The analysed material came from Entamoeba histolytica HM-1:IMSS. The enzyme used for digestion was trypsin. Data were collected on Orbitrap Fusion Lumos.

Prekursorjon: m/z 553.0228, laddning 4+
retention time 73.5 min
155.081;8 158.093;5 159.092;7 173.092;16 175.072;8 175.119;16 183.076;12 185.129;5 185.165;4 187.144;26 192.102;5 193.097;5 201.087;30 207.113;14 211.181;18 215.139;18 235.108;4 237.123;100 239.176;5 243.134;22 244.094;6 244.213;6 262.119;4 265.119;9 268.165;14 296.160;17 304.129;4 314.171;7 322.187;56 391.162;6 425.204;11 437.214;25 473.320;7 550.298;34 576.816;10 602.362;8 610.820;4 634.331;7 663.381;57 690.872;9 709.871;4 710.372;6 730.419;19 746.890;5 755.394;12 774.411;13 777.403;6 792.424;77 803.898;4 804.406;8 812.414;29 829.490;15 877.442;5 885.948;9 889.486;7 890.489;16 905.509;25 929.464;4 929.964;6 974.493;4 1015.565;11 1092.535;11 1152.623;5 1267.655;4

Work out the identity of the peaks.
175.119 -> y1+; 473.320 -> y4+; 602.362 -> y5+; 730.419 -> y6+; 829.490 -> y7+; 1015.565 -> y8+; 1152.623 -> y9+; 576.816 -> y9++; 1267.655 -> y10+; 634.331 -> y10++; 690.872 -> y11++; 755.394 -> y12++; 812.414 -> y13++; 885.948 -> y14++; 929.464 -> y15++; 265.119 -> b2+; 158.093 -> y1-NH3+; 803.898 -> y13-NH3++; 877.442 -> y14-NH3++; 237.123 -> a2+; 391.162 -> internal FNE; 159.092 -> imm. W; 804.406 -> y13-NH3++ 13C; 929.964 -> y15++ 13C

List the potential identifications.
TYSSFNELDHWVQEGLKR
Assignment confidence: very strong
Apparently also in the isolation window: EAIELLDFR/2 at m/z 553.30, with 201.087 -> b2+; 314.171 -> b3+; 322.187 -> y2+; 437.214 -> y3+; 550.298 -> y4+; 663.381 -> y5+; 792.424 -> y6+; 905.509 -> y7+